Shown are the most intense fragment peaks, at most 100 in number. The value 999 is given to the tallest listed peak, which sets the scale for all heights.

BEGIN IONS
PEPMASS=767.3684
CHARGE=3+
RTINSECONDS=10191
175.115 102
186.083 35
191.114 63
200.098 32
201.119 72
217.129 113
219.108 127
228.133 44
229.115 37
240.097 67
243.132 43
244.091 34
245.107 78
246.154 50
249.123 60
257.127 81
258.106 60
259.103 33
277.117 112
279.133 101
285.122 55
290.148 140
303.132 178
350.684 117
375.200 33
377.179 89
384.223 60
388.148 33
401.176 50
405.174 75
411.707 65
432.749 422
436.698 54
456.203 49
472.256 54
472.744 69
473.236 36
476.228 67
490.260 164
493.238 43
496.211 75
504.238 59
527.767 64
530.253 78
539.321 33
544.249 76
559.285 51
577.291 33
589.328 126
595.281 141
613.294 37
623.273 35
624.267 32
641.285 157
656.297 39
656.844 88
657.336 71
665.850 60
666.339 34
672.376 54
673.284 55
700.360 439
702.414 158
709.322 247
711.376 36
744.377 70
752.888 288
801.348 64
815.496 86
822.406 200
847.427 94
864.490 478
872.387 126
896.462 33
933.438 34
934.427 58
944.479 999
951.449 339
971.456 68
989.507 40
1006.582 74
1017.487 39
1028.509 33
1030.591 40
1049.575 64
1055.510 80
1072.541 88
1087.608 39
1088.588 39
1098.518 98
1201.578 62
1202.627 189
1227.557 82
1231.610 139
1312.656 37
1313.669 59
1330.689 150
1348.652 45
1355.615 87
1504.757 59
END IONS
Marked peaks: 246.154 is y2 +AR, 375.200 is y3 +E, 504.238 is y4 +E, 700.360 is y6 +PV, 350.684 is y6++, 847.427 is y7 +F, 944.479 is y8 +P, 472.744 is y8++, 1072.541 is y9 +Q, 1201.578 is y10 +E, 1348.652 is y11 +F, 496.211 is b5, 595.281 is b6 +V, 709.322 is b7 +N, 822.406 is b8 +I, 411.707 is b8++, 951.449 is b9 +E, 476.228 is b9++, 1098.518 is b10 +F, 1227.557 is b11 +E, 1355.615 is b12 +Q, 1055.510 is y9-NH3, 527.767 is y9-H2O++, 933.438 is b9-H2O, 934.427 is b9-NH3, 405.174 is internal-FEQ, 473.236 is internal-FPVE
Likeliest peptide: AHSEAVNIEFEQPFPVEEAR selected as M+1, fairly confident, 90%
Molecular formula: C102H151N27O34 | Cleavages seen: 13 of 19 | Measured neutral mass: 2299.083 Da (M+1 peak) | Order taken from the database: A1-A5, P15-V16, A19-R20

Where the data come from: Digested with trypsin. Run on Q Exactive, fragmented with HCD.